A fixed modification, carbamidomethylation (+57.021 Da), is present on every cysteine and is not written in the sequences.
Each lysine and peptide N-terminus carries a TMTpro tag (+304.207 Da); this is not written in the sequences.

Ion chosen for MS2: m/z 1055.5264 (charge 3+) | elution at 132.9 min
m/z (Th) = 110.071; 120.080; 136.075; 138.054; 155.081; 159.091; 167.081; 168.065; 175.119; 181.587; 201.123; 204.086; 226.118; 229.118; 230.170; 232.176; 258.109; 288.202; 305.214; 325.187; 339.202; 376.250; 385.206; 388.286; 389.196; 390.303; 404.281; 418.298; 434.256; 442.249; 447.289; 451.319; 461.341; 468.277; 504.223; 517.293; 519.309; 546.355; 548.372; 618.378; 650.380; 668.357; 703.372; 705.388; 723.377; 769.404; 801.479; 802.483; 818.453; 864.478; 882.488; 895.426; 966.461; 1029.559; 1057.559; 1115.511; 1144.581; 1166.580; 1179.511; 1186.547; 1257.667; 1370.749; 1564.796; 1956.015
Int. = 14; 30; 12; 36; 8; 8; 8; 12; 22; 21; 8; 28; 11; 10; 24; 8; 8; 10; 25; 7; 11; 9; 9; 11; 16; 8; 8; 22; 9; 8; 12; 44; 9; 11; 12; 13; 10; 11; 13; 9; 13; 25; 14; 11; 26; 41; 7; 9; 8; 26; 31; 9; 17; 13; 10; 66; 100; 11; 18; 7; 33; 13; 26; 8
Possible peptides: {"YAETLFDILVAGGM[+15.9949]LAPGGTLADDM[+15.9949]MR": "50%", "YAETLFDILVAGGM[+15.9949]LAPGGTLADDMM[+15.9949]R": "35%"}
Protein match: eIF5-mimic protein 2 (Bzw1, Q9CQC6) | Protein's organism: Mus musculus | Neutral mass: 3163.557 Da
Annotation for the first candidate: 1144.581 -> b_7, 1115.511 -> y_11-CH4SO, 769.404 -> b_4, 1257.667 -> b_8, 882.488 -> b_5, 120.080 -> F immonium, 864.478 -> b_5-H2O, 305.214 -> cleaved tag, 668.357 -> b_3, 175.119 -> y_1, 1179.511 -> y_11, 389.196 -> y_3-CH4SO, 1370.749 -> b_9, 1029.559 -> b_6, 136.075 -> Y immonium, 504.223 -> y_4-CH4SO, 339.202 -> int(LAPG), 468.277 -> b_1, 226.118 -> int(APG), 1186.547 -> y_12-CH4SO

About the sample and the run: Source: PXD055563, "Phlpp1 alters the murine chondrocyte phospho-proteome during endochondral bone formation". Source species: Mus musculus. The sample: material: chondrocytes; extract: total protein (unenriched); fraction: 02. The peptides result from digestion with trypsin. Spectra were acquired on Orbitrap Fusion Lumos.